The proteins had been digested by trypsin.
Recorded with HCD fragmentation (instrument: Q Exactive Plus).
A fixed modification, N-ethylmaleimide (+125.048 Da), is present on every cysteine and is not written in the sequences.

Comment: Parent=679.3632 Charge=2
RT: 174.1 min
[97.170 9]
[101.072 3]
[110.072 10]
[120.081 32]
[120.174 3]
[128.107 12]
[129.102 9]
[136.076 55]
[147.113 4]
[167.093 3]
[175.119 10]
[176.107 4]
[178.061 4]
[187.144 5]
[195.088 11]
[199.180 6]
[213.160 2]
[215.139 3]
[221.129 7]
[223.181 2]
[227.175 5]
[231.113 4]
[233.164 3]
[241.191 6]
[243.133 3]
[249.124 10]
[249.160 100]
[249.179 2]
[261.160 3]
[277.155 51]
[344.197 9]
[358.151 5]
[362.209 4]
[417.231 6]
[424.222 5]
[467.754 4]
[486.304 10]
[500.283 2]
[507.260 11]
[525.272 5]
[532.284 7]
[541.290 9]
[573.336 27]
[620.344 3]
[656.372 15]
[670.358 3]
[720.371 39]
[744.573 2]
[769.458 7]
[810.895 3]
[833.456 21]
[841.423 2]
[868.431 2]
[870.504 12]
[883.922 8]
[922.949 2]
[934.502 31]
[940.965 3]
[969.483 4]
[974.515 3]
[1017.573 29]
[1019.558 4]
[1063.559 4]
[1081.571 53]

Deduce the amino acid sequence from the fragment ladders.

The neutral mass is 1356.712 Da for the 2+ precursor at m/z 679.3632.

y ladder from the C-terminus, baseline water + proton = 19.018:
y1 175.119: +156.101 = R
y ion 486.304: +311.185 = an unread stretch
y ion 573.336: +87.032 = S
y ion 720.371: +147.035 = M(+15.99)
y ion 833.456: +113.085 = L/I
y ion 934.502: +101.046 = T
y ion 1081.571: +147.069 = F
From the end of the y ladder to the whole peptide (MH+): 276.15 = a mass that would fit L/I + Y

b ions: N-terminus first, starting mass one proton (1.007):
b2 277.155: +276.148 = a mass that would fit L/I + Y
b3 424.222: +147.067 = F
b4 525.272: +101.050 = T
b ion 969.483: +444.211 = an unread stretch
The last b ion falls 370.23 short of MH+ minus water, which corresponds to an unread stretch

Joining the ladders at b 969.483 and y 486.304: 97.06 = P
Joining the ladders at b 969.483 and y 175.119: 214.12 = a mass that would fit L/I + T

From these steps alone: [276.148]FTLM(ox)SP[214.12]R. L = Leu or Ile.

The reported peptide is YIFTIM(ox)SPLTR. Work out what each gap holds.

276.148: YI, 276.147 by calculation
214.12: LT, 214.132 by calculation
The peptide's calculated mass is 1356.711 Da.

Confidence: very strong, 99%
Assigned peaks:
120.081: immonium F
136.076: immonium Y
175.119: y_1
187.144: TI-CO internal
215.139: TI internal
221.129: FT-CO internal
231.113: FT-H2O internal
233.164: IF-CO internal
249.124: FT internal
249.160: a_2
261.160: IF internal
277.155: b_2
344.197: IFT-H2O internal
362.209: IFT internal
417.231: y_7^2+
424.222: b_3
467.754: y_8^2+
486.304: y_4
507.260: b_4-H2O
525.272: b_4
532.284: y_9-H2O^2+
541.290: y_9^2+
573.336: y_5
620.344: b_5-H2O
656.372: y_6-CH4SO
670.358: p-H2O^2+
720.371: y_6
769.458: y_7-CH4SO
833.456: y_7
870.504: y_8-CH4SO
934.502: y_8
969.483: b_8
1017.573: y_9-CH4SO
1063.559: y_9-H2O
1081.571: y_9